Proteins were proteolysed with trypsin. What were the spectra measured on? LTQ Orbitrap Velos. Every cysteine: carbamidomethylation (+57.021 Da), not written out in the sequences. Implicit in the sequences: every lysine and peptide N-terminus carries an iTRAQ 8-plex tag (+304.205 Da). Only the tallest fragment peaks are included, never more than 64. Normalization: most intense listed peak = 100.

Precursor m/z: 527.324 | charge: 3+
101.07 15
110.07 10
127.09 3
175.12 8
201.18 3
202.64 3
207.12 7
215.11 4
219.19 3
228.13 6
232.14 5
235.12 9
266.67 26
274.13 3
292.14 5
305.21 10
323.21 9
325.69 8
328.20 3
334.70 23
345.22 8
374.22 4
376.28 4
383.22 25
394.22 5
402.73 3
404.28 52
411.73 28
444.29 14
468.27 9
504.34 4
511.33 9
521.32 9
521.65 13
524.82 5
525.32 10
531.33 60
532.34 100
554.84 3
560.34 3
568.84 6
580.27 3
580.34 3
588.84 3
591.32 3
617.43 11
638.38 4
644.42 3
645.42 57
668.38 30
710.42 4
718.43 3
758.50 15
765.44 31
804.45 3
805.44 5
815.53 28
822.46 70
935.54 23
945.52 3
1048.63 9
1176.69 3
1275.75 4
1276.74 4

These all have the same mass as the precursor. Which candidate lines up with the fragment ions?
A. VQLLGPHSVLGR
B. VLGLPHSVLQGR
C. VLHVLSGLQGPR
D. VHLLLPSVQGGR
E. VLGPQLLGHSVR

A - VQLLGPHSVLGR. The counts of b and y ions that match are 24 for A, 5 for B, 4 for C, 5 for D and 6 for E.

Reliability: very high, 99%
Annotated peaks: 532.34 -> b2+ | 822.46 -> y8+ | 531.33 -> y5+ | 645.42 -> b3+ | 404.28 -> b1+ | 765.44 -> y7+ | 668.38 -> y6+ | 411.73 -> y8++ | 815.53 -> b5+ | 383.22 -> y7++ | 935.54 -> y9+ | 334.70 -> y6++ | 758.50 -> b4+ | 101.07 -> immonium Q | 444.29 -> y4+ | 521.65 -> precursor-NH3+++ | 617.43 -> a3+ | 110.07 -> immonium H | 525.32 -> b7++ | 468.27 -> y9++ | 521.32 -> precursor-H2O+++ | 235.12 -> int PH | 1048.63 -> y10+ | 345.22 -> y3+ | 325.69 -> y6-H2O++ | 175.12 -> y1+ | 207.12 -> int PH-CO | 568.84 -> b8++ | 292.14 -> int GPH | 524.82 -> y10++ | 232.14 -> y2+ | 805.44 -> y8-NH3+ | 376.28 -> a1+ | 374.22 -> y7-H2O++ | 504.34 -> a2+ | 215.11 -> y2-NH3+ | 591.32 -> int PHSVLG | 804.45 -> y8-H2O+ | 1176.69 -> y11+ | 402.73 -> y8-H2O++ | 328.20 -> y3-NH3+ | 588.84 -> y11++